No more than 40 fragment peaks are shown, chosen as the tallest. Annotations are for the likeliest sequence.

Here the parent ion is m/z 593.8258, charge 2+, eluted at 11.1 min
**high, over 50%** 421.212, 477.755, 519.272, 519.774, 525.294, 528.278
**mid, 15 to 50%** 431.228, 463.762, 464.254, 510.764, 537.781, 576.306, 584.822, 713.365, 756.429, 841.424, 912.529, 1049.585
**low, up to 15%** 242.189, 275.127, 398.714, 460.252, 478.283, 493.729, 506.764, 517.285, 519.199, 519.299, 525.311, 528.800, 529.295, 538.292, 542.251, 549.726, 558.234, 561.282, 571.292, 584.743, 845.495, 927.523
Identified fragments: 275.127 [b2], 421.212 [b7^2+], 431.228 [b3], 477.755 [b8^2+], 519.272 [b9-H2O^2+], 519.774 [b9-NH3^2+], 525.294 [y9^2+], 528.278 [b4], 584.822 [parent-H2O^2+], 713.365 [b6], 756.429 [y7], 841.424 [b7], 912.529 [y8], 1049.585 [y9]
Best hit: HHRPGQQITL 99%
Theoretical neutral mass: 1185.6367 Da
Precursor error: +0.3 ppm
Intensity explained: 64%
Bonds covered: 7 of 9
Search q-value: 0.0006
Measured neutral mass: 1185.637 Da

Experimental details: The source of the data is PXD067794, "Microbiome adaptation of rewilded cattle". Derived from Bos taurus. Sample conditions: material: feces; setting: rewilded free-ranging herd, forest and coastal foraging; extract: microbial cell protein, in-gel tryptic digest. Digestion: trypsin. Instrument of acquisition: timsTOF Pro.